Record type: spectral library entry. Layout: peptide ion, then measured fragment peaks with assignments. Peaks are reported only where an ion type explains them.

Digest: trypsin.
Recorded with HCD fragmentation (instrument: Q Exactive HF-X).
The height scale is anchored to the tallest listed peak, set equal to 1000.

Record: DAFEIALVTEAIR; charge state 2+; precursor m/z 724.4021
120.082/714 (immonium F)
159.078/63 (a2)
173.131/68 (int(VT-CO))
175.121/168 (y1)
187.074/151 (b2)
201.126/89 (int(VT))
219.116/56 (int(AF))
249.126/76 (int(FE-CO))
277.122/414 (int(FE))
288.207/46 (y2)
334.144/305 (b3)
348.160/56 (int(AFE))
359.246/85 (y3)
390.207/89 (int(FEI))
435.193/48 (a4)
463.188/400 (b4)
488.289/130 (y4)
576.275/92 (b5)
589.338/404 (y5)
647.308/126 (b6)
688.408/497 (y6)
801.494/499 (y7)
872.531/1000 (y8)
985.616/423 (y9)
1114.662/220 (y10)
P(correct): 99%